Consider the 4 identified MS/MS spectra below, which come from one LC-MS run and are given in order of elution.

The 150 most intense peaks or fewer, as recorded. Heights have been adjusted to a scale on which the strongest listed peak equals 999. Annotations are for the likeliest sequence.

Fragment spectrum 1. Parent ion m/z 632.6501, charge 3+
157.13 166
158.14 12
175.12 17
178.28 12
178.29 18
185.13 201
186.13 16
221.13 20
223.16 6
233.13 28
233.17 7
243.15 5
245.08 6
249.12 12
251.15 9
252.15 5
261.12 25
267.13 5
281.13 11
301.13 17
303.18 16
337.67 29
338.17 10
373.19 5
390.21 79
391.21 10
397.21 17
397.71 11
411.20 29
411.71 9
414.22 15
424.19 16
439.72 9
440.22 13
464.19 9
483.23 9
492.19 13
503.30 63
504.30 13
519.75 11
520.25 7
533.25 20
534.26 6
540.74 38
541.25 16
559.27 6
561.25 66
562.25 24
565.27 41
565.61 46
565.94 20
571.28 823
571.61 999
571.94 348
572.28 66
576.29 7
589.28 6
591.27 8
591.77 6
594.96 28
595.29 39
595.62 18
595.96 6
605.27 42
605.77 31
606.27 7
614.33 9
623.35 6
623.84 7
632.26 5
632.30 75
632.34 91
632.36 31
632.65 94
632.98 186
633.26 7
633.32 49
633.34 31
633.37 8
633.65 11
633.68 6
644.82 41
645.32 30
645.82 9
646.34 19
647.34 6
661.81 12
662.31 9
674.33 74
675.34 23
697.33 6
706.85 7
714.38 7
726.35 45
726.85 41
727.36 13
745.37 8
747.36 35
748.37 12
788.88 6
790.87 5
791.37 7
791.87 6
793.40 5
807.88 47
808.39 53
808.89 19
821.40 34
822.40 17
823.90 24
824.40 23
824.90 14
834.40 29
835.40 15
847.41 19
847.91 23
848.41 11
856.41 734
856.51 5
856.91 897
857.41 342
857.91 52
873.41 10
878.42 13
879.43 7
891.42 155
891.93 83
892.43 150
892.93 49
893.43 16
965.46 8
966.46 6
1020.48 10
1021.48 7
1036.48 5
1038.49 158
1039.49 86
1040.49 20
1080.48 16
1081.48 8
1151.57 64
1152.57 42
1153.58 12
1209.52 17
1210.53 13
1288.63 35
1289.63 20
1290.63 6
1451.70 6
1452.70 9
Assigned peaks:
175.12 → y1
303.18 → y2
390.21 → y3
503.30 → y4
252.15 → y4^2+
747.36 → y6
834.40 → y7
891.42 → y8
1038.49 → y9
519.75 → y9^2+
1151.57 → y10
576.29 → y10^2+
1288.63 → y11
644.82 → y11^2+
1451.70 → y12
726.35 → y12^2+
807.88 → y13^2+
856.41 → y14^2+
571.28 → y14^3+
594.96 → y15^3+
185.13 → b2
745.37 → b6
373.19 → b6^2+
697.33 → b12^2+
614.33 → y5-H2O
873.41 → y8-H2O
1020.48 → y9-H2O
847.41 → y14-H2O^2+
157.13 → a2
632.65 → parent^3+
414.22 → int. YHL
424.19 → int. PYY
464.19 → int. YYH
561.25 → int. PYYH
674.33 → int. PYYHL
821.40 → int. PYYHLF
158.14 → a2 iso1
186.13 → b2 iso1
391.21 → y3 iso1
504.30 → y4 iso1
520.25 → y9^2+ iso1
562.25 → int. PYYH iso1
571.61 → y14^3+ iso1
571.94 → y14^3+ iso2
572.28 → y14^3+ iso3
595.29 → y15^3+ iso1
595.62 → y15^3+ iso2
595.96 → y15^3+ iso3
632.98 → parent^3+ iso1
633.32 → parent^3+ iso2
633.65 → parent^3+ iso3
645.32 → y11^2+ iso1
645.82 → y11^2+ iso2
675.34 → int. PYYHL iso1
726.85 → y12^2+ iso1
727.36 → y12^2+ iso2
748.37 → y6 iso1
808.39 → y13^2+ iso1
808.89 → y13^2+ iso2
822.40 → int. PYYHLF iso1
835.40 → y7 iso1
847.91 → y14-H2O^2+ iso1
848.41 → y14-H2O^2+ iso2
856.91 → y14^2+ iso1
857.41 → y14^2+ iso2
857.91 → y14^2+ iso3
892.43 → y8 iso1
893.43 → y8 iso2
1021.48 → y9-H2O iso1
1039.49 → y9 iso1
1040.49 → y9 iso2
1152.57 → y10 iso1
1153.58 → y10 iso2
1289.63 → y11 iso1
1290.63 → y11 iso2
1452.70 → y12 iso1
Peptide call: IAPYYHLFGSDELSQR
How sure: 0.99
Chemical formula: C87H126N22O26
Monoisotopic mass: 1894.9214 Da
Mass error: +3.7 ppm
Share of listed intensity explained: 84%
Bond coverage: 14 of 15
Precursor neutral mass: 1894.928 Da

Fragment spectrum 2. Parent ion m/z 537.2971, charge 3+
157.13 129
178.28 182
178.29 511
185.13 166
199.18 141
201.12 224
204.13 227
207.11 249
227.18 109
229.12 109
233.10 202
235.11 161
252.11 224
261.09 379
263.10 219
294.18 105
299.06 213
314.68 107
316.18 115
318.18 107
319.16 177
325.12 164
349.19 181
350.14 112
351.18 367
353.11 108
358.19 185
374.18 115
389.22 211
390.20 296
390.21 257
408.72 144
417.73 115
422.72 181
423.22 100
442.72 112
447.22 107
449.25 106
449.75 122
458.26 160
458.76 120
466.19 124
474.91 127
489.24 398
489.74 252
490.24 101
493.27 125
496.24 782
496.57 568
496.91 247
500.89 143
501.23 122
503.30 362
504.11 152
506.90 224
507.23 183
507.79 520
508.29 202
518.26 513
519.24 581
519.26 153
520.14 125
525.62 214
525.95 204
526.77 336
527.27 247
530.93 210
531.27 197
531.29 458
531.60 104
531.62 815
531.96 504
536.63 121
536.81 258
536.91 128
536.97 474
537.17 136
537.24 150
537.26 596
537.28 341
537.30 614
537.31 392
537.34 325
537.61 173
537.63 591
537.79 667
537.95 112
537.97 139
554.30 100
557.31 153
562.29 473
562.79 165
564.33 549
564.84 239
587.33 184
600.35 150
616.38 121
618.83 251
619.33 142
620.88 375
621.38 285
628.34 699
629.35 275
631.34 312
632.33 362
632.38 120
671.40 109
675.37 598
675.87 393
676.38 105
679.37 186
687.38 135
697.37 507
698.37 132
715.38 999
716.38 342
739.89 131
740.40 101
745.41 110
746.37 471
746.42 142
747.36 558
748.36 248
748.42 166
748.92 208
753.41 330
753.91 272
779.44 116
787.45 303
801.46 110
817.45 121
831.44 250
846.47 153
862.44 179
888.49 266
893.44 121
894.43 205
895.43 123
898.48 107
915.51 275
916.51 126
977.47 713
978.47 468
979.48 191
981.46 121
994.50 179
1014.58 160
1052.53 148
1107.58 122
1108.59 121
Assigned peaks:
390.21 → y4
503.30 → y5
616.38 → y6
779.44 → y7
831.44 → b7
994.50 → b8
1107.58 → b9
554.30 → b9^2+
739.89 → y13-H2O^2+
977.47 → b8-NH3
489.24 → b8-NH3^2+
531.29 → parent-H2O^3+
531.62 → parent-NH3^3+
537.30 → parent^3+
489.74 → b8-NH3^2+ iso1
490.24 → b8-NH3^2+ iso2
531.96 → parent-NH3^3+ iso1
740.40 → y13-H2O^2+ iso1
978.47 → b8-NH3 iso1
979.48 → b8-NH3 iso2
1108.59 → b9 iso1
Peptide call: LREEFGVYLIASGR
How sure: 0.90
Chemical formula: C73H116N20O21
Monoisotopic mass: 1608.8624 Da
Mass error: +4.4 ppm
Share of listed intensity explained: 17%
Bond coverage: 4 of 13
Precursor neutral mass: 1608.869 Da

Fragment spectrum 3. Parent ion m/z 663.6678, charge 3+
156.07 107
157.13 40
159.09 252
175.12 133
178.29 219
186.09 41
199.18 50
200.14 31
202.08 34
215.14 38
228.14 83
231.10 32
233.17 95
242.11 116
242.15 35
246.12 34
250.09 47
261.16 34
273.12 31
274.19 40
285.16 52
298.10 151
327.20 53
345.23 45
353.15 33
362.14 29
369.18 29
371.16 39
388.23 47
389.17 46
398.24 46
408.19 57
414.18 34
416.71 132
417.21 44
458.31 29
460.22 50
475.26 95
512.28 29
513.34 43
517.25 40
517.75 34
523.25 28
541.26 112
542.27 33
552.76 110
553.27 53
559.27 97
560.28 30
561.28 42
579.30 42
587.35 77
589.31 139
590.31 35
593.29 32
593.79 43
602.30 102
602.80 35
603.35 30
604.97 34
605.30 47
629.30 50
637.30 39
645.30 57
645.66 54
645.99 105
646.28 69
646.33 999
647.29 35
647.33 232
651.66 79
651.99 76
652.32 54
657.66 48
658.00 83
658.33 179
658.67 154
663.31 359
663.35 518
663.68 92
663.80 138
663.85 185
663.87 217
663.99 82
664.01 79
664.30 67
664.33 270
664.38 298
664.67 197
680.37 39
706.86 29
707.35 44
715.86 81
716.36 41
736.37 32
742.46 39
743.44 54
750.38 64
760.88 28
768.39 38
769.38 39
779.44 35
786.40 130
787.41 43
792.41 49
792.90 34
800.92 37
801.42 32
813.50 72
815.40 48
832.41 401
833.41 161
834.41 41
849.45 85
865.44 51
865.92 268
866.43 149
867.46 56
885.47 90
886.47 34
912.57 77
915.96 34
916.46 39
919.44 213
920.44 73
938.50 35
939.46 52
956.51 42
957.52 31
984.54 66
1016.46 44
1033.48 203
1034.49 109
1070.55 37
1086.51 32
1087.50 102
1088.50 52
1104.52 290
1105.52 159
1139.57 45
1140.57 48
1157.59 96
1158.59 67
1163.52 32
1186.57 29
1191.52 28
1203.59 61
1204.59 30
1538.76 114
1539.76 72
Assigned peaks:
175.12 → y1
274.19 → y2
388.23 → y3
475.26 → y4
589.31 → y5
646.33 → y6
832.41 → y7
416.71 → y7^2+
919.44 → y8
460.22 → y8^2+
1033.48 → y9
517.25 → y9^2+
1104.52 → y10
552.76 → y10^2+
1203.59 → y11
602.30 → y11^2+
715.86 → y13^2+
800.92 → y15^2+
865.44 → y16^2+
915.96 → y17^2+
389.17 → b4
559.27 → b6
786.40 → b8
885.47 → b9
956.51 → b10
1070.55 → b11
1157.59 → b12
629.30 → y6-NH3
408.19 → y7-NH3^2+
1016.46 → y9-NH3
1086.51 → y10-H2O
1087.50 → y10-NH3
1186.57 → y11-NH3
593.29 → y11-H2O^2+
593.79 → y11-NH3^2+
706.86 → y13-H2O^2+
707.35 → y13-NH3^2+
792.41 → y15-NH3^2+
242.11 → b3-H2O
371.16 → b4-H2O
541.26 → b6-H2O
768.39 → b8-H2O
769.38 → b8-NH3
867.46 → b9-H2O
938.50 → b10-H2O
1139.57 → b12-H2O
657.66 → parent-H2O^3+
658.00 → parent-NH3^3+
186.09 → int. AN
200.14 → int. IN-CO
202.08 → int. NS
228.14 → int. IN
231.10 → int. TE
273.12 → int. ANS
285.16 → int. GIN
327.20 → int. NLV
398.24 → int. GINL
159.09 → Imm-W
417.21 → y7^2+ iso1
517.75 → y9^2+ iso1
542.27 → b6-H2O iso1
553.27 → y10^2+ iso1
560.28 → b6 iso1
590.31 → y5 iso1
602.80 → y11^2+ iso1
647.33 → y6 iso1
658.33 → parent-NH3^3+ iso1
658.67 → parent-NH3^3+ iso2
716.36 → y13^2+ iso1
787.41 → b8 iso1
792.90 → y15-NH3^2+ iso1
801.42 → y15^2+ iso1
833.41 → y7 iso1
834.41 → y7 iso2
886.47 → b9 iso1
916.46 → y17^2+ iso1
920.44 → y8 iso1
957.52 → b10 iso1
1034.49 → y9 iso1
1088.50 → y10-NH3 iso1
1105.52 → y10 iso1
1140.57 → b12-H2O iso1
1158.59 → b12 iso1
1204.59 → y11 iso1
Peptide call: GTTEGINLVANSWGNSNVR
How sure: 0.99
Chemical formula: C83H133N27O30
Monoisotopic mass: 1987.9712 Da
Mass error: +5.2 ppm
Share of listed intensity explained: 56%
Bond coverage: 15 of 18
Precursor neutral mass: 1987.982 Da

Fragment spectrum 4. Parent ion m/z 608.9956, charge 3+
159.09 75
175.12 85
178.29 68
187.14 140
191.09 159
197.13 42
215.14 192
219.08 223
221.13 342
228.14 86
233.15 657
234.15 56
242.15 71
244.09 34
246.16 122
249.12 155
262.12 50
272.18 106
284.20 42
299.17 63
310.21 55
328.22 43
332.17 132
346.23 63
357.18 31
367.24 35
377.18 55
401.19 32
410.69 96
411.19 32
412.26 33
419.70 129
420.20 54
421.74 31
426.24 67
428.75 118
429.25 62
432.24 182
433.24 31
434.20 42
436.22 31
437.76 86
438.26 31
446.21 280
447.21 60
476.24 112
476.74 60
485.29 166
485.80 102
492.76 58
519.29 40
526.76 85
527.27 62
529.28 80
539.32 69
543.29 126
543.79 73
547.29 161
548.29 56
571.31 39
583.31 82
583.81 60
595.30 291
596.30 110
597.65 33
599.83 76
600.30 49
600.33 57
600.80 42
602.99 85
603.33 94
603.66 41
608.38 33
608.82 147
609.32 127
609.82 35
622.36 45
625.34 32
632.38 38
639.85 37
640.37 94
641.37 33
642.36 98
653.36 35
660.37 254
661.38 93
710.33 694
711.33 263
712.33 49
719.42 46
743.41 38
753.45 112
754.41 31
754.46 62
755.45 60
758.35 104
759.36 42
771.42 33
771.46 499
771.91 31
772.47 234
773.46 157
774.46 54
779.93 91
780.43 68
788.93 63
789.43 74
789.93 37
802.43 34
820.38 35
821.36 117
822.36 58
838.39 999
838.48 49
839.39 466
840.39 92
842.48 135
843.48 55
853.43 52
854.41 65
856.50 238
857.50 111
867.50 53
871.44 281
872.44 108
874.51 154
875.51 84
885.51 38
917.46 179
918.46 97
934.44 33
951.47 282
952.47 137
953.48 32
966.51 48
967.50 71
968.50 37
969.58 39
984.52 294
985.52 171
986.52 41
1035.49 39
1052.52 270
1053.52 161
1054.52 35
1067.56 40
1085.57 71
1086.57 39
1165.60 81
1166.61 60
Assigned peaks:
175.12 → y1
246.16 → y2
432.24 → y3
595.30 → y4
710.33 → y5
838.39 → y6
419.70 → y6^2+
951.47 → y7
476.24 → y7^2+
1052.52 → y8
526.76 → y8^2+
1165.60 → y9
583.31 → y9^2+
639.85 → y10^2+
788.93 → y13^2+
249.12 → b2
377.18 → b3
434.20 → b4
547.29 → b5
660.37 → b6
773.46 → b7
874.51 → b8
820.38 → y6-H2O
821.36 → y6-NH3
410.69 → y6-H2O^2+
934.44 → y7-NH3
1035.49 → y8-NH3
779.93 → y13-H2O^2+
529.28 → b5-H2O
642.36 → b6-H2O
755.45 → b7-H2O
856.50 → b8-H2O
969.58 → b9-H2O
221.13 → a2
519.29 → a5
632.38 → a6
602.99 → parent-H2O^3+
187.14 → int. LT-CO
197.13 → int. LT-H2O
215.14 → int. LT
242.15 → int. LQ
244.09 → int. QD
284.20 → int. GLI
299.17 → int. QGL
310.21 → int. ILT-H2O
328.22 → int. ILT
357.18 → int. LQD
412.26 → int. QGLI
159.09 → Imm-W
411.19 → y6-H2O^2+ iso1
420.20 → y6^2+ iso1
433.24 → y3 iso1
476.74 → y7^2+ iso1
527.27 → y8^2+ iso1
548.29 → b5 iso1
583.81 → y9^2+ iso1
596.30 → y4 iso1
603.33 → parent-H2O^3+ iso1
603.66 → parent-H2O^3+ iso2
661.38 → b6 iso1
711.33 → y5 iso1
712.33 → y5 iso2
774.46 → b7 iso1
780.43 → y13-H2O^2+ iso1
789.43 → y13^2+ iso1
789.93 → y13^2+ iso2
822.36 → y6-NH3 iso1
839.39 → y6 iso1
840.39 → y6 iso2
857.50 → b8-H2O iso1
875.51 → b8 iso1
952.47 → y7 iso1
953.48 → y7 iso2
1053.52 → y8 iso1
1054.52 → y8 iso2
1166.61 → y9 iso1
Peptide call: TFQGLILTLQDYWAR
How sure: 0.99
Chemical formula: C86H129N21O23
Monoisotopic mass: 1823.9570 Da
Mass error: +4.4 ppm
Share of listed intensity explained: 56%
Bond coverage: 13 of 14
Precursor neutral mass: 1823.965 Da

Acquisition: The sample was taken from Escherichia coli. enzyme=trypsin. Mass spectrometer: Orbitrap Fusion Lumos. Fragmentation method: HCD.